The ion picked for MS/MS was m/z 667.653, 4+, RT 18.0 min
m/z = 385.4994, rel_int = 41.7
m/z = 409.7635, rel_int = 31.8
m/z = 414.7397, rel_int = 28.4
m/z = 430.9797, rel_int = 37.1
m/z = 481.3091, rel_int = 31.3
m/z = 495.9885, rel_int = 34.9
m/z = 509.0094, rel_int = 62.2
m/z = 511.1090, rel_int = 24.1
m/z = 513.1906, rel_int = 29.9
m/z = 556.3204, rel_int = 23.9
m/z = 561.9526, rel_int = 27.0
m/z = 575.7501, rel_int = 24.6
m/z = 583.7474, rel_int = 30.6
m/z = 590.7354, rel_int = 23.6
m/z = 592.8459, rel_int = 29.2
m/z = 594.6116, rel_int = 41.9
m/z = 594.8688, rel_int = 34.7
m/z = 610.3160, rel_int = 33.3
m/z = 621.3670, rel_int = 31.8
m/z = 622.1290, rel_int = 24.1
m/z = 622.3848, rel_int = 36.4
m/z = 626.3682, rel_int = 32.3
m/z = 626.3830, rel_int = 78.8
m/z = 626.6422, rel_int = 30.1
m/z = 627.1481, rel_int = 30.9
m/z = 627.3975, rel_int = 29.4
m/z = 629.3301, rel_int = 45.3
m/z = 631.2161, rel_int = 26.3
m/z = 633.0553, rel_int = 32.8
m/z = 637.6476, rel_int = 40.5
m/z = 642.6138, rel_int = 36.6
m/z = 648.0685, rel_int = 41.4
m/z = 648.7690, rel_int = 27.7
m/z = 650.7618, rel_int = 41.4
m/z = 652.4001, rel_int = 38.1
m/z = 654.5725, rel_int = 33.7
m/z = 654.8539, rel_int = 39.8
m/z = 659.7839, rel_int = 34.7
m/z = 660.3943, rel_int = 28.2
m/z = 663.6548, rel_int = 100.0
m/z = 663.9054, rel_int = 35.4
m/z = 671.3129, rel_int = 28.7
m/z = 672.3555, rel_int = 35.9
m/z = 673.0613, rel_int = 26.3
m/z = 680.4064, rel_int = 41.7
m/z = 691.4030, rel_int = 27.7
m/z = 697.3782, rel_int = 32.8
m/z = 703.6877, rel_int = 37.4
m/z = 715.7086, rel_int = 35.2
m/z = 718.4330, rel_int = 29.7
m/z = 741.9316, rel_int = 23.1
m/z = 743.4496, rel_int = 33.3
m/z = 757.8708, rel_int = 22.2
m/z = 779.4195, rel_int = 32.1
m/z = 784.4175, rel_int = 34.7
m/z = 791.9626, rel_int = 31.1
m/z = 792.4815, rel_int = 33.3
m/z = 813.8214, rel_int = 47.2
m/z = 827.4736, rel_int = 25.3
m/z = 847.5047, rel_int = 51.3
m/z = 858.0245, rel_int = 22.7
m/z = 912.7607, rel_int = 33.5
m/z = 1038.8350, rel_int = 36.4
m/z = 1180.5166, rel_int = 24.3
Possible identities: {"KTVRFNVLKVTKAAGTKKQFQKF": "90%"}
Molecular formula: C124H207N35O30 | Calculated monoisotopic mass: 2666.5748 Da
Annotated peaks:
- b_7-NH3(2+), 414.7397
- b_13(3+), 495.9885
- y_9(2+), 556.3204
- y_12(2+), 691.4030
- y_5, 697.3782
- y_13(2+), 741.9316
- b_16(2+), 858.0245

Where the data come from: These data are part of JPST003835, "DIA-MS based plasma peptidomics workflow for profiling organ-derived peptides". The sample analysed here came from Mus musculus. The sample: material: liver; extract: endogenous peptide extract. Was there a digestion step? No, the peptides were measured without protease treatment. These spectra were measured on timsTOF HT.